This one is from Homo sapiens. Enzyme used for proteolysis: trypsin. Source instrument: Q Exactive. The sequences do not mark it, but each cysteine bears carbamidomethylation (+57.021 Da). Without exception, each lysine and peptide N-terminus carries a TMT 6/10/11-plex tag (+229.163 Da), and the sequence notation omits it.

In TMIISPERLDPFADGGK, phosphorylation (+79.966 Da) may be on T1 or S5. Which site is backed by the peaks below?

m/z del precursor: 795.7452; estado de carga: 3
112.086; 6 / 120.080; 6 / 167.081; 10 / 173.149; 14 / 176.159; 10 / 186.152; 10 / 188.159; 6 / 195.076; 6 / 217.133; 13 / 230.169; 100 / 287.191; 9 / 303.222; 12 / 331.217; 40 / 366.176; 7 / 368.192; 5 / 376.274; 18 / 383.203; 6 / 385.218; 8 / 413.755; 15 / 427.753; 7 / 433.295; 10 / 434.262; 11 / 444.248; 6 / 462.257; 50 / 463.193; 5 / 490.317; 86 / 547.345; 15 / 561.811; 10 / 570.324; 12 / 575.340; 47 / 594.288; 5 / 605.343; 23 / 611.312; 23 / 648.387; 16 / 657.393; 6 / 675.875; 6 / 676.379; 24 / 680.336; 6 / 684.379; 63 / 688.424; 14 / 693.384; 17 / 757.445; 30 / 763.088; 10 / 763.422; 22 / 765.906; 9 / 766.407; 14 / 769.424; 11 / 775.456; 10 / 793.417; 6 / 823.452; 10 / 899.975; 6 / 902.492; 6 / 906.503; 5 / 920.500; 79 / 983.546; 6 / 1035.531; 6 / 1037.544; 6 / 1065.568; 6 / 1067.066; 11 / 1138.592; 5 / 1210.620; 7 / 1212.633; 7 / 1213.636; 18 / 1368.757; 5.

The position is S5, as in TMIIS(ph)PERLDPFADGGK. Modification at S5 explains b1 at 331.217, b2 at 462.257 and b3 at 575.340; modification at T1 does not.

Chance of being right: 0.99
Marked peaks: [(376.27, "y1"), (433.30, "y2"), (490.32, "y3"), (605.34, "y4"), (676.38, "y5"), (823.45, "y6"), (920.50, "y7"), (1035.53, "y8"), (765.91, "y12^2"), (331.22, "b1"), (462.26, "b2"), (575.34, "b3"), (688.42, "b4"), (902.49, "y7-H2O"), (444.25, "b2-H2O"), (757.45, "b5-H3PO4"), (983.55, "b7-H3PO4"), (570.32, "b8-H3PO4^2"), (684.38, "b10-H3PO4^2"), (303.22, "a1"), (434.26, "a2"), (547.35, "a3"), (763.09, "p-H3PO4^3"), (383.20, "internal PER"), (385.22, "internal RLD"), (611.31, "internal PERLD"), (112.09, "Imm-R-NH3"), (120.08, "Imm-F"), (230.17, "tag ion"), (763.42, "p-H3PO4^3 iso1"), (766.41, "y12^2 iso1")]